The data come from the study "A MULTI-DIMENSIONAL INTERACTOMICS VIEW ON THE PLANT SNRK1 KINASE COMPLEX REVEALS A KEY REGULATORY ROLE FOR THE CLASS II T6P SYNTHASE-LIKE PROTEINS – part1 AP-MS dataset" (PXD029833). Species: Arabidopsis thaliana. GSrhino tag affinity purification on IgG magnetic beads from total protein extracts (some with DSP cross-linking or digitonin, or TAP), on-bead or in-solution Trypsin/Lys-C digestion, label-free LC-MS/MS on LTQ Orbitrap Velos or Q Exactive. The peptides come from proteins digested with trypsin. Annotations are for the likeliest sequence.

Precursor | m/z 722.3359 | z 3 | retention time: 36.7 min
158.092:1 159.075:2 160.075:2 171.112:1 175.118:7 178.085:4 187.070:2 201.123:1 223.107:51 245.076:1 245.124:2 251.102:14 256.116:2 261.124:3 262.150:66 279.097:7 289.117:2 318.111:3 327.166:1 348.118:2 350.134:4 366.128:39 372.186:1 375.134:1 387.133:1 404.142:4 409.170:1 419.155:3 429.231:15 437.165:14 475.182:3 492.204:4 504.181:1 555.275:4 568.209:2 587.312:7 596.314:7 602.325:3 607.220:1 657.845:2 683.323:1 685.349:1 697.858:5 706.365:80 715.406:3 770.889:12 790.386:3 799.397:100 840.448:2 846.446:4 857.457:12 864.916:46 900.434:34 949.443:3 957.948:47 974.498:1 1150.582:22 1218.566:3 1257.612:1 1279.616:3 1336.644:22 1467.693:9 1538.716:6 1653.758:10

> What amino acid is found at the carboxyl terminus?
R = arginine.

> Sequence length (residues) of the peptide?
Length: 20 residues.

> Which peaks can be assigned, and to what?
y1: 175.118
y2: 262.150
y5: 587.312
y7: 857.457
y7^2: 429.231
y12^2: 657.845
y13^2: 706.365
y14^2: 770.889
y15^2: 799.397
y16^2: 864.916
y17^2: 900.434
y18^2: 957.948
b2: 251.102
b3: 366.128
b4: 437.165
b5: 568.209
y1-NH3: 158.092
y2-NH3: 245.124
y13-NH3^2: 697.858
y15-H2O^2: 790.386
y18-NH3^2: 949.443
b3-H2O: 348.118
b4-H2O: 419.155
b6-H2O: 607.220
a2: 223.107
a4: 409.170
int. TG: 159.075
int. DA: 187.070
int. YD: 279.097
int. DAM: 318.111
int. PTGA: 327.166
int. YDA: 350.134
int. DAMG: 375.134
int. PTGAID: 555.275

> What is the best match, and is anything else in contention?
SYDAMGEPTGAIDNRPIDSR
Confidence: very high

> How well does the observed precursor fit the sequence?
Calculation gives m/z 722.3358, hence an error of +0.2 ppm.